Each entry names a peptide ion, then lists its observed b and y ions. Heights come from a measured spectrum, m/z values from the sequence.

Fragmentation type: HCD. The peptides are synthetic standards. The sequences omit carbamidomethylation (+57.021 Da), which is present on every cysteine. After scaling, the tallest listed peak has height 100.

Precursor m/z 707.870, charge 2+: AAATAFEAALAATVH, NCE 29
143.081  55 <b(2)+>
156.077  75 <y(1)+>
214.119  60 <b(3)+>
255.145  28 <y(2)+>
315.166  73 <b(4)+>
356.193  49 <y(3)+>
386.203  53 <b(5)+>
427.230  62 <y(4)+>
498.267  73 <y(5)+>
515.272  35 <y(10)++>
533.272  17 <b(6)+>
601.314  3 <y(12)++>
611.351  53 <y(6)+>
662.314  20 <b(7)+>
682.388  59 <y(7)+>
733.352  14 <b(8)+>
753.425  77 <y(8)+>
804.389  10 <b(9)+>
882.468  68 <y(9)+>
917.473  5 <b(10)+>
988.510  3 <b(11)+>
1029.536  100 <y(10)+>
1100.573  42 <y(11)+>
1201.621  16 <y(12)+>
1272.658  6 <y(13)+>

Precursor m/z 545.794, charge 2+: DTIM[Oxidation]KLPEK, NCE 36
147.113  32 <y(1)+>
217.082  26 <b(2)+>
330.166  10 <b(3)+>
373.208  100 <y(3)+>
381.215  6 <y(6)++>
437.757  10 <y(7)++>
477.201  9 <b(4)+>
486.292  26 <y(4)+>
488.281  4 <y(8)++>
605.296  3 <b(5)+>
614.387  19 <y(5)+>
718.380  10 <b(6)+>
761.423  26 <y(6)+>
874.507  8 <y(7)+>

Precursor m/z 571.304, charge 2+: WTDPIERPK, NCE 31
244.166  4 <y(2)+>
288.134  12 <b(2)+>
370.227  28 <y(6)++>
400.267  7 <y(3)+>
403.161  7 <b(3)+>
427.740  10 <y(7)++>
478.264  4 <y(8)++>
529.309  10 <y(4)+>
642.393  7 <y(5)+>
739.446  100 <y(6)+>
854.473  41 <y(7)+>
898.442  2 <b(7)+>
955.521  21 <y(8)+>

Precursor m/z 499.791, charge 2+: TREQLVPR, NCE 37
175.119  60 <y(1)+>
258.132  4 <b(4)++>
258.156  14 <b(2)+>
272.172  85 <y(2)+>
314.674  4 <b(5)++>
364.208  2 <b(6)++>
371.240  28 <y(3)+>
387.199  14 <b(3)+>
449.267  19 <y(7)++>
484.324  39 <y(4)+>
515.257  41 <b(4)+>
612.383  48 <y(5)+>
628.341  79 <b(5)+>
727.410  84 <b(6)+>
741.425  100 <y(6)+>
824.462  11 <b(7)+>

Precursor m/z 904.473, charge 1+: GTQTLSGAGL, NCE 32
159.076  12 <b(2)+>
189.123  23 <y(2)+>
260.160  12 <y(3)+>
287.135  43 <b(3)+>
317.182  11 <y(4)+>
388.183  100 <b(4)+>
404.214  33 <y(5)+>
501.267  17 <b(5)+>
517.298  18 <y(6)+>
588.299  12 <b(6)+>
645.320  9 <b(7)+>
716.357  13 <b(8)+>
773.379  7 <b(9)+>

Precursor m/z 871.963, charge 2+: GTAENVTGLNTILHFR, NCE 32
175.119  10 <y(1)+>
322.187  11 <y(2)+>
459.246  17 <y(3)+>
572.330  16 <y(4)+>
586.333  8 <y(10)++>
685.414  9 <y(5)+>
786.462  9 <y(6)+>
900.505  26 <y(7)+>
1013.589  9 <y(8)+>
1070.611  48 <y(9)+>
1171.658  100 <y(10)+>
1270.727  18 <y(11)+>
1384.770  17 <y(12)+>

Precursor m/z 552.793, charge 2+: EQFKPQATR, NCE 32
175.119  5 <y(1)+>
258.108  17 <b(2)+>
276.167  20 <y(2)+>
286.661  2 <y(5)++>
347.204  2 <y(3)+>
350.709  5 <y(6)++>
405.177  3 <b(3)+>
424.243  5 <y(7)++>
475.262  3 <y(4)+>
488.272  3 <y(8)++>
572.315  100 <y(5)+>
700.410  16 <y(6)+>
847.478  25 <y(7)+>

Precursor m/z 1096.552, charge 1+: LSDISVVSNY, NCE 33
182.081  2 <y(1)+>
201.123  27 <b(2)+>
296.124  11 <y(2)+>
316.150  100 <b(3)+>
383.156  10 <y(3)+>
429.234  19 <b(4)+>
482.225  4 <y(4)+>
516.266  22 <b(5)+>
615.335  19 <b(6)+>
714.403  4 <b(7)+>
801.435  1 <b(8)+>

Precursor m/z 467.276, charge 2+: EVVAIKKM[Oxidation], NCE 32
166.053  12 <y(1)+>
229.118  58 <b(2)+>
268.167  3 <y(4)++>
294.148  53 <y(2)+>
303.686  26 <y(5)++>
328.187  10 <b(3)+>
353.220  36 <y(6)++>
399.224  4 <b(4)+>
402.754  5 <y(7)++>
422.243  56 <y(3)+>
535.327  53 <y(4)+>
606.364  100 <y(5)+>
705.433  71 <y(6)+>
768.498  2 <b(7)+>

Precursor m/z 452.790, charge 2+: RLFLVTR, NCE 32
175.119  100 <y(1)+>
276.167  6 <y(2)+>
375.235  12 <y(3)+>
417.261  12 <b(3)+>
488.319  18 <y(4)+>
530.345  41 <b(4)+>
629.413  41 <b(5)+>
635.388  41 <y(5)+>
730.461  18 <b(6)+>
748.472  41 <y(6)+>

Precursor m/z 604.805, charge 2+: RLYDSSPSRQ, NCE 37
147.076  15 <y(1)+>
270.192  5 <b(2)+>
303.178  3 <y(2)+>
433.256  6 <b(3)+>
487.262  11 <y(4)+>
531.770  40 <b(9)++>
548.283  100 <b(4)+>
574.294  10 <y(5)+>
635.315  11 <b(5)+>
661.326  93 <y(6)+>
722.347  49 <b(6)+>
776.353  13 <y(7)+>
906.432  17 <b(8)+>
939.417  23 <y(8)+>
1052.501  17 <y(9)+>

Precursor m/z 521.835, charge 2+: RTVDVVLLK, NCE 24
147.113  57 <y(1)+>
260.197  53 <y(2)+>
335.698  14 <b(6)++>
357.224  2 <b(3)+>
373.281  20 <y(3)+>
392.240  31 <b(7)++>
448.782  8 <b(8)++>
472.251  51 <b(4)+>
472.349  4 <y(4)+>
571.320  13 <b(5)+>
571.418  44 <y(5)+>
670.388  61 <b(6)+>
686.445  2 <y(6)+>
783.472  100 <b(7)+>
886.561  5 <y(8)+>
896.556  76 <b(8)+>

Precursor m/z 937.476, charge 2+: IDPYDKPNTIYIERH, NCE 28
156.077  1 <y(1)+>
312.178  2 <y(2)+>
326.171  2 <b(3)+>
441.220  2 <y(3)+>
554.305  2 <y(4)+>
604.261  3 <b(5)+>
635.849  11 <y(10)++>
693.362  3 <y(11)++>
717.368  4 <y(5)+>
732.356  1 <b(6)+>
774.894  1 <y(12)++>
823.420  100 <y(13)++>
830.452  1 <y(6)+>
859.941  3 <b(14)++>
880.934  6 <y(14)++>
1045.542  1 <y(8)+>
1142.595  28 <y(9)+>
1270.690  4 <y(10)+>
1385.717  2 <y(11)+>

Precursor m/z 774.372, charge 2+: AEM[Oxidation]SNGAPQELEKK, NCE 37
147.113  15 <y(1)+>
201.087  33 <b(2)+>
275.208  27 <y(2)+>
348.122  13 <b(3)+>
404.250  12 <y(3)+>
435.154  3 <b(4)+>
436.248  7 <y(7)++>
517.334  21 <y(4)+>
606.219  3 <b(6)+>
646.377  15 <y(5)+>
774.436  8 <y(6)+>
871.488  100 <y(7)+>
942.525  14 <y(8)+>
999.547  26 <y(9)+>
1113.590  15 <y(10)+>
1200.622  20 <y(11)+>